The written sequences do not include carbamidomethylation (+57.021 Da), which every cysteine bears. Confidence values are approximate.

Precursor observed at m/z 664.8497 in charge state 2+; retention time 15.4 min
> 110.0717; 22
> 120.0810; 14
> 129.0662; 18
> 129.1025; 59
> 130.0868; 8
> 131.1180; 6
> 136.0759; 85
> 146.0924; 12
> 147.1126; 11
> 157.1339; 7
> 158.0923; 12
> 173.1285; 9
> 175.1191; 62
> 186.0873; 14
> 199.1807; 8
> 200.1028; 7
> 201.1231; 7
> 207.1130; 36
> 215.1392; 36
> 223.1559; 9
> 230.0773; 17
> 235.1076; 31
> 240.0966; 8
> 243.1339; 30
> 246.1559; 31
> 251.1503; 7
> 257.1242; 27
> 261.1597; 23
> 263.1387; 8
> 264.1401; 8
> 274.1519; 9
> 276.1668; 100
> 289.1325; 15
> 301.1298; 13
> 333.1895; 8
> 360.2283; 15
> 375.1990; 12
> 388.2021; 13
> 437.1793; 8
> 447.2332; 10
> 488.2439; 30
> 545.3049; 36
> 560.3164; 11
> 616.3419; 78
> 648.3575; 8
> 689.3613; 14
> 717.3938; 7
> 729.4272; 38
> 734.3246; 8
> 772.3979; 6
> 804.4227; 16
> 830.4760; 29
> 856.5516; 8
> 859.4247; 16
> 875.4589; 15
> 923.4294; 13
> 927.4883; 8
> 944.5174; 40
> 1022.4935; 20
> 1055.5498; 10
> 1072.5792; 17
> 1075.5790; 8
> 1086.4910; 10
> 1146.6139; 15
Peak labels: [(175.12, "y1"), (246.16, "y2"), (375.20, "y3"), (545.30, "y5"), (616.34, "y6"), (729.43, "y7"), (830.48, "y8"), (944.52, "y9"), (1072.58, "y10"), (129.07, "b2"), (257.12, "b3"), (158.09, "y1-NH3"), (927.49, "y9-NH3"), (1055.55, "y10-NH3"), (240.10, "b3-NH3")]
Shortlist:
1. AGQQNTIAGLEAR, high
Formula: C54H93N19O20; Calculated mass: 1327.6844 Da; Error: +0.3 ppm; Matched intensity: 33%; Cleavages seen: 10 of 12; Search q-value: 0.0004; Measured neutral mass: 1327.685 Da; Order taken from the database: A1-G2, G9-L10

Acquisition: Proteolysis was carried out with trypsin. The spectra were recorded on Q Exactive.